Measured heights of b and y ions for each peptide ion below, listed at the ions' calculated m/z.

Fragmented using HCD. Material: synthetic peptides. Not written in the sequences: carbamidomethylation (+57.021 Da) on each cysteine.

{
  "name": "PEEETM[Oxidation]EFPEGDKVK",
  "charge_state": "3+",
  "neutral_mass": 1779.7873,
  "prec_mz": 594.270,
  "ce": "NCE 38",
  "mz": [147.113,227.103,246.181,356.145,374.276,386.714,485.188,546.325,586.235,675.367,733.271,772.420,862.313,919.488],
  "I": [26,40,7,25,14,23,25,26,21,19,13,100,20,10],
  "annotation": ["y1+","b2+","y2+","b3+","y3+","y7++","b4+","y5+","b5+","y6+","b6+","y7+","b7+","y8+"]
}

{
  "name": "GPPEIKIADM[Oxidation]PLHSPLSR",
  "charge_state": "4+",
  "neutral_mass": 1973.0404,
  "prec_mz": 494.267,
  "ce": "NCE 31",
  "mz": [155.081,175.119,236.648,252.134,262.151,280.164,348.693,375.235,381.177,405.235,451.571,453.761,472.288,494.261,494.270,527.279,531.964,559.320,574.978,584.793,607.329,620.311,622.356,676.853,696.379,740.901,797.443,809.463,861.964,906.516,1053.551,1168.578],
  "I": [29,5,2,1,1,1,10,1,2,1,1,9,17,36,36,15,8,23,4,7,100,19,1,24,26,16,13,2,2,9,1,1],
  "annotation": ["b2+","y1+","y4++","b3+","y2+","y5++","y6++","y3+","b4+","y7++","y12+++","y8++","y4+","b5+","y13+++","y9++","y14+++","y5+","y15+++","y10++","y16+++","y11++","b6+","y12++","y6+","y13++","y14++","y7+","y15++","y8+","y9+","y10+"]
}

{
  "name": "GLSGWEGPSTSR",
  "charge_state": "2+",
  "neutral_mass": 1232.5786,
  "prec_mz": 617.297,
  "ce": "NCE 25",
  "mz": [171.113,175.119,258.145,262.151,315.166,363.199,450.231,460.217,488.728,501.246,532.244,547.283,588.786,604.305,630.288,687.310,733.348,784.362,871.394,919.427,972.442,976.448,1063.480],
  "I": [19,2,9,5,4,3,2,7,4,14,29,27,5,100,13,4,78,1,1,20,1,25,27],
  "annotation": ["b2+","y1+","b3+","y2+","b4+","y3+","y4+","y8++","y9++","b5+","y10++","y5+","y11++","y6+","b6+","b7+","y7+","b8+","b9+","y8+","b10+","y9+","y10+"]
}

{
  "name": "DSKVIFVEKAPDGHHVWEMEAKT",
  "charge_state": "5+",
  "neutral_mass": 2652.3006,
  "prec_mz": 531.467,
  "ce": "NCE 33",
  "mz": [120.066,203.066,215.618,248.160,290.144,319.198,331.161,430.230,442.208,448.240,543.314,554.286,559.316,579.279,579.281,587.309,649.336,665.356,690.382,692.350,708.323,762.396,768.849,789.451,830.926,894.403,918.493],
  "I": [29,8,3,43,7,35,21,100,4,38,44,32,12,39,39,23,19,8,22,22,10,20,8,8,4,5,5],
  "annotation": ["y1+","b2+","b4++","y2+","y5++","y3+","b3+","b4+","y11+++","y4+","b5+","b15+++","b10++","y15+++","y5+","b16+++","b17+++","b12++","b6+","b18+++","y6+","b14++","y13++","b7+","b15++","y7+","b8+"]
}

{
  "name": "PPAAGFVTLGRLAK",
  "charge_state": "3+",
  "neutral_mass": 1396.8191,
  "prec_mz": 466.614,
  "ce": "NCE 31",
  "mz": [147.113,195.113,218.150,266.150,329.224,337.187,379.748,394.208,531.327,534.303,541.277,544.357,566.846,602.364,626.364,640.345,650.890,657.441,741.393,758.488,857.557],
  "I": [30,5,6,8,16,12,29,22,6,15,100,78,14,26,13,38,89,53,9,76,10],
  "annotation": ["y1+","b2+","y2+","b3+","y6++","b4+","y7++","b5+","y10++","b11++","b6+","y5+","y11++","y12++","b13++","b7+","y13++","y6+","b8+","y7+","y8+"]
}

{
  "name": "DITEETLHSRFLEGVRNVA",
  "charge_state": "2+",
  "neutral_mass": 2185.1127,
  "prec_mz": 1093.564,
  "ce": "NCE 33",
  "mz": [229.118,459.209,459.267,588.251,615.357,692.876,744.400,749.418,799.942,814.899,857.484,864.463,928.984,942.484,979.508,999.506,1004.552,1036.050,1049.040,1571.770],
  "I": [7,5,10,5,51,10,8,10,40,7,9,33,7,20,9,23,10,100,14,14],
  "annotation": ["b2+","b4+","y4+","b5+","y6+","y12++","y7+","y13++","y14++","b14++","y8+","y15++","y16++","b16++","y17++","b17++","y9+","y18++","b18++","b13+"]
}

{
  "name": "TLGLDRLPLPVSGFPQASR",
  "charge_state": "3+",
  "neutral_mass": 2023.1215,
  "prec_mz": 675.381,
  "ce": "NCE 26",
  "mz": [175.119,215.139,262.151,272.160,279.653,333.188,353.188,385.232,425.214,433.758,461.247,490.300,500.271,523.275,538.827,558.299,588.361,628.343,631.877,656.373,660.388,684.885,705.368,733.922,762.389,762.936,769.457,782.448,820.449,849.421,866.509,876.991,905.502,948.490,962.044,979.594,1045.542,1158.627,1175.715,1255.679,1262.747,1319.768,1466.837],
  "I": [1,24,1,6,17,2,4,2,2,11,2,12,1,78,26,62,11,2,7,2,7,1,9,4,30,3,10,1,11,68,3,6,100,14,1,79,29,1,4,1,1,4,3],
  "annotation": ["y1+","b2+","y2+","b3+","y5++","y3+","y6++","b7++","y8++","b8++","y4+","b9++","b5+","y10++","b10++","y5+","b11++","y12++","b12++","b6+","b13++","y13++","y6+","b14++","y7+","y14++","b7+","b15++","y15++","y8+","b8+","y16++","y17++","y9+","y18++","b9+","y10+","y11+","b11+","y12+","b12+","b13+","b14+"]
}

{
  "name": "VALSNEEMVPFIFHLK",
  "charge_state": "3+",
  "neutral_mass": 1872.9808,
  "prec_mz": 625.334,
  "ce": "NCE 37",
  "mz": [147.113,171.113,260.197,284.197,397.256,451.268,544.324,657.408,743.357,804.477,874.398,901.529,1000.598,1131.638,1260.681],
  "I": [11,26,9,5,32,28,29,29,9,30,4,100,12,9,4],
  "annotation": ["y1+","b2+","y2+","b3+","y3+","y7++","y4+","y5+","b7+","y6+","b8+","y7+","y8+","y9+","y10+"]
}

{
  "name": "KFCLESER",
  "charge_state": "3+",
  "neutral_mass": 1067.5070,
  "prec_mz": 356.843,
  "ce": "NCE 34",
  "mz": [175.119,196.100,218.604,276.171,304.162,391.194,436.201,520.236,549.285],
  "I": [100,1,2,9,6,42,17,10,5],
  "annotation": ["y1+","y3++","b3++","b2+","y2+","y3+","b3+","y4+","b4+"]
}